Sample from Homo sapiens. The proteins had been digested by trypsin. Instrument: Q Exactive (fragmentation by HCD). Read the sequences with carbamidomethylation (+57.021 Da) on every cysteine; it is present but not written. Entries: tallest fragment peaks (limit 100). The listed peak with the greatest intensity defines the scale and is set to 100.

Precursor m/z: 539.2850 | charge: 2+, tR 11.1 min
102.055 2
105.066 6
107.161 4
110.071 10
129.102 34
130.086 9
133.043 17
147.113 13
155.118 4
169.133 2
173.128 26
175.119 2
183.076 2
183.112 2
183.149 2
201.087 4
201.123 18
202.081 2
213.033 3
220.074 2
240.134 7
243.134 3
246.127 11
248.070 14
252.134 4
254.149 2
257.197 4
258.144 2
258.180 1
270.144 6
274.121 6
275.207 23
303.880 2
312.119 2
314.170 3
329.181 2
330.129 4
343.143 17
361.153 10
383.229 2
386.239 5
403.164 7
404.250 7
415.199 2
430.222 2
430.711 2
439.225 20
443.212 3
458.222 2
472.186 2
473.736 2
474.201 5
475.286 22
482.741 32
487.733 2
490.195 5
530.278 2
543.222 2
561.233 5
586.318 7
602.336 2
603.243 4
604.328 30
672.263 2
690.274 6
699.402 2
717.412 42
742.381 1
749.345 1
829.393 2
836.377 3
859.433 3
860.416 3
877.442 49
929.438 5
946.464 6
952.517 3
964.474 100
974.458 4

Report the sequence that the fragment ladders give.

The precursor m/z of 539.2850 at charge 2+ translates to a neutral mass of 1076.555 Da.

Stepping through the y ions from the C-terminus, beginning from water plus a proton (19.018):
y1 147.113: +128.095 = K
y2 275.207: +128.094 = K
y3 404.250: +129.043 = E
y4 475.286: +71.036 = A
y5 604.328: +129.042 = E
y6 717.412: +113.084 = L/I
y7 877.442: +160.030 = C(+57.02)
y8 964.474: +87.032 = S
The whole peptide (MH+) lies 113.09 above the last y ion, matching L/I

b ladder (N-terminus first), start = proton (1.007):
b2 201.123: +200.116 = a gap (could be L/I + S, or T + V, in either order)
b3 361.153: +160.030 = C(+57.02)

For the matched peptide, ISCLEAEKK, the calculated mass is 1076.554 Da. Caveat: nothing in these steps tells L from I.

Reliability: 99%
Peak assignments: 147.113 [y1 +K], 275.207 [y2 +K], 404.250 [y3 +E], 475.286 [y4 +A], 604.328 [y5 +E], 717.412 [y6 +L], 877.442 [y7 +C], 439.225 [y7++], 964.474 [y8 +S], 482.741 [y8++], 201.123 [b2 +IS], 361.153 [b3 +C], 129.102 [y1-H2O], 130.086 [y1-NH3], 257.197 [y2-H2O], 258.180 [y2-NH3], 386.239 [y3-H2O], 586.318 [y5-H2O], 699.402 [y6-H2O], 859.433 [y7-H2O], 860.416 [y7-NH3], 430.222 [y7-H2O++], 430.711 [y7-NH3++], 946.464 [y8-H2O], 473.736 [y8-H2O++], 183.112 [b2-H2O], 343.143 [b3-H2O], 173.128 [a2], 530.278 [precursor-H2O++], 183.076 [internal EA-H2O], 201.087 [internal EA], 220.074 [internal SC-CO], 240.134 [internal EK-H2O], 243.134 [internal LE], 246.127 [internal CL-CO], 248.070 [internal SC], 258.144 [internal EK], 274.121 [internal CL], 312.119 [internal EAE-H2O], 314.170 [internal LEA], 329.181 [internal AEK], 330.129 [internal EAE], 403.164 [internal CLE], 443.212 [internal LEAE], 458.222 [internal EAEK], 474.201 [internal CLEA], 490.195 [internal SCLE], 102.055 [immonium E], 133.043 [immonium C(cam)]